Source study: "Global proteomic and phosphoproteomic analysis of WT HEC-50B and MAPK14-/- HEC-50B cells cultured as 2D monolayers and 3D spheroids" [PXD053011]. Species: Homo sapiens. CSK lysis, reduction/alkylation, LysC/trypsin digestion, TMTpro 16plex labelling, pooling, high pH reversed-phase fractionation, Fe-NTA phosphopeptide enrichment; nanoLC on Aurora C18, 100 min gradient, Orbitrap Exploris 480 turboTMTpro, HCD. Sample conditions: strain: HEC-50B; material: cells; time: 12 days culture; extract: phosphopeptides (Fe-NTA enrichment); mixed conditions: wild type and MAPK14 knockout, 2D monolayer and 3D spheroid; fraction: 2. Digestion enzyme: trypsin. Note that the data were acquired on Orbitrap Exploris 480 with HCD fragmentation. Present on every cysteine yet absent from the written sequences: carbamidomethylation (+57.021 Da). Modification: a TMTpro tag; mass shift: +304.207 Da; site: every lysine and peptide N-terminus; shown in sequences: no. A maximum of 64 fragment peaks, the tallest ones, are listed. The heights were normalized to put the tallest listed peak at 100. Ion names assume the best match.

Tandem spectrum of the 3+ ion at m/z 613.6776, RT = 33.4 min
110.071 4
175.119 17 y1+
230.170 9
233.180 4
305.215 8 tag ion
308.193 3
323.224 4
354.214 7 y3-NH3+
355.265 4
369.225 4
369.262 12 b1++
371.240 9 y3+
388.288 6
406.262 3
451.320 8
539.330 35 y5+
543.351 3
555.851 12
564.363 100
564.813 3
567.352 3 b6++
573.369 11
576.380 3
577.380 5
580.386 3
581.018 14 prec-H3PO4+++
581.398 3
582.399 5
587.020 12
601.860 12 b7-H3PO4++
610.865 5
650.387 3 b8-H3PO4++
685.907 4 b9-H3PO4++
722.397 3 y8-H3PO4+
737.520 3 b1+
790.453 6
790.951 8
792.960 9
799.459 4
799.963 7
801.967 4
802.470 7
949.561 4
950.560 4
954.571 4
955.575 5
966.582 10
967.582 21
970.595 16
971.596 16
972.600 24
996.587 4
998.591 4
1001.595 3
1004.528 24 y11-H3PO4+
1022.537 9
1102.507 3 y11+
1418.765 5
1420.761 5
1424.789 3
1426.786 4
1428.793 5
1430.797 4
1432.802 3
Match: KPNAGGS[Phospho]PAPVR (confidence 99%)
Modifications: phosphorylation on S7
Precursor error: +2.7 ppm
Explained intensity: 27%
Species: Homo sapiens